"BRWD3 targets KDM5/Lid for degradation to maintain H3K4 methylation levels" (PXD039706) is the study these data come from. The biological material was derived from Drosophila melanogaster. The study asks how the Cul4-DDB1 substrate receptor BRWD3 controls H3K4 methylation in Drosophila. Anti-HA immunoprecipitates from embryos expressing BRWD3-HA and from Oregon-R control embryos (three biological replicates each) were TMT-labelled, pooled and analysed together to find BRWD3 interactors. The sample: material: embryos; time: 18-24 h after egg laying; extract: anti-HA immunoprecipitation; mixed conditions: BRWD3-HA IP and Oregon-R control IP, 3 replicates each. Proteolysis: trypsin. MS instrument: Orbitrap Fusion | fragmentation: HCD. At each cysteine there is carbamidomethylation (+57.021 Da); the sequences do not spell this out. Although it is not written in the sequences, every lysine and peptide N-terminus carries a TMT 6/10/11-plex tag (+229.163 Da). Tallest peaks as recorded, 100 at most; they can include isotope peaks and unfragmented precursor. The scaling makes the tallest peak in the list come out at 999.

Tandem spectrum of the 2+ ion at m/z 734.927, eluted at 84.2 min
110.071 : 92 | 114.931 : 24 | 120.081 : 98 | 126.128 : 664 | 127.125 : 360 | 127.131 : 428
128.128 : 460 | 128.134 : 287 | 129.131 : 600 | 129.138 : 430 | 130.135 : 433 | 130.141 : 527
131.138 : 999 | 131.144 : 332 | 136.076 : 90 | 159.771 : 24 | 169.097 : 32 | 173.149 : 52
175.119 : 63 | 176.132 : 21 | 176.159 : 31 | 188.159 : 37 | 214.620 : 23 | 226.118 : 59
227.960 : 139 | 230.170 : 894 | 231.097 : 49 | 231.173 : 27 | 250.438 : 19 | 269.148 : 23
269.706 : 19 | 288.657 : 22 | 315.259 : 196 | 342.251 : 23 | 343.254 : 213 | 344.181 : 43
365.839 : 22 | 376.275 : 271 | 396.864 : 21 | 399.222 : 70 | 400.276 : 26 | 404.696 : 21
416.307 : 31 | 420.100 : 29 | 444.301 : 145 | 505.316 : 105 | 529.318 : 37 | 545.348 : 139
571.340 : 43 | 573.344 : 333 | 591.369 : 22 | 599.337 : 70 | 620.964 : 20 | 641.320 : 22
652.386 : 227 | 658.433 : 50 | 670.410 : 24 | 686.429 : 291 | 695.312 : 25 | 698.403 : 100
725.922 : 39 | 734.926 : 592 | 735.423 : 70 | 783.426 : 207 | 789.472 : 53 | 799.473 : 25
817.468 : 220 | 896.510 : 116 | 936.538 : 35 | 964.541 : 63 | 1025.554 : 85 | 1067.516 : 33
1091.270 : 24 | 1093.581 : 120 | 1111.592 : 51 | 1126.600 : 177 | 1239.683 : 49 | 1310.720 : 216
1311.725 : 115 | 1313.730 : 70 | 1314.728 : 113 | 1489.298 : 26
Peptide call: LTELMFEK, probability 99%
Theoretical neutral mass: 1467.8413 Da | Share of listed intensity explained: 83% | Bonds covered: 7 of 7 | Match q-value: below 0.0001 | Source protein: Brahma associated protein 55kD (Bap55, Q7K012) | Position in protein: 141-148 | Protein's organism: Drosophila melanogaster | Neutral mass: 1467.839 Da
What each peak is:
120.08	imm. F
126.13	reporter
127.13	reporter
127.13	reporter
128.13	reporter
128.13	reporter
129.13	reporter
129.14	reporter
130.14	reporter
130.14	reporter
131.14	reporter
131.14	reporter
230.17	intact tag
231.10	int. TE
231.17	intact tag isotope
315.26	a1
343.25	b1
344.18	int. TEL
376.28	y1
416.31	a2
444.30	b2
505.32	y2
545.35	a3
573.34	b3
652.39	y3
658.43	a4
686.43	b4
725.92	p-H2O^2
734.93	p^2
735.42	p^2 isotope
783.43	y4
789.47	a5
817.47	b5
896.51	y5
936.54	a6
964.54	b6
1025.55	y6
1093.58	b7
1126.60	y7